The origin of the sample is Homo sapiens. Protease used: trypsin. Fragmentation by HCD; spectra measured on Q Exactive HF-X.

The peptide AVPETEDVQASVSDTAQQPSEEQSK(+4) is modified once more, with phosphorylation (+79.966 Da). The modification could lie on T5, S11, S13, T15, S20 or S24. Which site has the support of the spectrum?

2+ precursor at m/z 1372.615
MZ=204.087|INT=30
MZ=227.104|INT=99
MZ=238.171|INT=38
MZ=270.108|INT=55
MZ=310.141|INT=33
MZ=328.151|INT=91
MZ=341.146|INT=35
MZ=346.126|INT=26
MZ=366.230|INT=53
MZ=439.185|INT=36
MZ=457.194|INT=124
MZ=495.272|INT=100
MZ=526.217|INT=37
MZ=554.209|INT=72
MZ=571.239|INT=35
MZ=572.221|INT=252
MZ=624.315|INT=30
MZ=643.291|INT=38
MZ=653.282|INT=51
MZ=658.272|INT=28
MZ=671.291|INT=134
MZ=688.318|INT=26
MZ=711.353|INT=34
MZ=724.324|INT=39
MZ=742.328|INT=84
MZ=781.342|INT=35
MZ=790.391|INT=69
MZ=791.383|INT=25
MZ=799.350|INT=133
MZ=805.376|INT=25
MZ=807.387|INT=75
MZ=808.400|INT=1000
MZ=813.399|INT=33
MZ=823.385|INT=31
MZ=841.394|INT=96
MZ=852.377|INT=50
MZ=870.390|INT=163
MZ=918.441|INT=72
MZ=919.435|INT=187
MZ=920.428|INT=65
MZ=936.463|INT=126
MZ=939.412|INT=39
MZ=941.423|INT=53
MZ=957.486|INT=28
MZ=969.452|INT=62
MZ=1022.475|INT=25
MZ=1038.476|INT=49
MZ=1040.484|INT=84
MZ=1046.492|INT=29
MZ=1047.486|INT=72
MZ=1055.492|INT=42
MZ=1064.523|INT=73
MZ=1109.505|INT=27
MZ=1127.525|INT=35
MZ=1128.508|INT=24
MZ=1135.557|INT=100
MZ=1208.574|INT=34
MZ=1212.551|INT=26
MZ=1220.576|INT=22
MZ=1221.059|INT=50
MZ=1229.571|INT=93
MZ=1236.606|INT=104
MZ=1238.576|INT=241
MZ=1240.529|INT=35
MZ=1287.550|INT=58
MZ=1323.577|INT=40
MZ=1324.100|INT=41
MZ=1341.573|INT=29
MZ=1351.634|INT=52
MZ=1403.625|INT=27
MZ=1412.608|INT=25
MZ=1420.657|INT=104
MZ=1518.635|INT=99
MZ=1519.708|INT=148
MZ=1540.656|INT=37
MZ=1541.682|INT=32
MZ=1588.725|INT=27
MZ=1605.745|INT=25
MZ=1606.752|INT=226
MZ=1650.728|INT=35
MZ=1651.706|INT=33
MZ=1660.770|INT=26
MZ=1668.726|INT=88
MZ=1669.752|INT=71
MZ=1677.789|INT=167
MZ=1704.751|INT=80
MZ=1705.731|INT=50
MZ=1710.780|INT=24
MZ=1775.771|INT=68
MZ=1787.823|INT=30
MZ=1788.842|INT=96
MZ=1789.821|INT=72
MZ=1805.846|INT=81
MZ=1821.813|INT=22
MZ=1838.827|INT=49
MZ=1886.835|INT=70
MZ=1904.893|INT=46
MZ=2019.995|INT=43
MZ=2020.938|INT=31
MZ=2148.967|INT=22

The site is S13, and the peptide is written AVPETEDVQASVS(ph)DTAQQPSEEQSK(+4). The evidence from b11 at 1127.525 and y13 at 1518.635 fits S13 and not S11. What is seen for y11 at 1236.606 and y12 at 1351.634 fits S13 and does not fit T15. Evidence: y7 at 808.400, y8 at 936.463 and y11 at 1236.606. Fits S13. Does not fit S20.

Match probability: 0.99
Fragment assignments: 227.104 is int(PE), 238.171 is y2, 310.141 is int(PET-18), 328.151 is int(PET), 346.126 is int(TED), 366.230 is y3, 457.194 is int(PETE), 495.272 is y4, 571.239 is int(PSEEQ), 572.221 is int(PETED), 624.315 is y5, 658.272 is int(PSEEQS), 671.291 is int(PETEDV), 711.353 is y6, 724.324 is b7-18, 742.328 is b7, 790.391 is y7-18, 791.383 is y7-17, 808.400 is y7, 813.399 is a8, 823.385 is b8-18, 841.394 is b8, 918.441 is y8-18, 919.435 is y8-17, 936.463 is y8, 969.452 is b9, 1022.475 is b10-18, 1040.484 is b10, 1047.486 is y9-17, 1064.523 is y9, 1109.505 is b11-18, 1127.525 is b11, 1135.557 is y10, 1208.574 is b12-18, 1236.606 is y11, 1238.576 is y23-98(2+), 1287.550 is y23(2+), 1351.634 is y12, 1420.657 is y13-98, 1518.635 is y13, 1519.708 is y14-98, 1606.752 is y15-98, 1677.789 is y16-98, 1704.751 is y15, 1710.780 is b17-98, 1775.771 is y16, 1805.846 is y17-98, 1838.827 is b18-98, 2148.967 is y20-98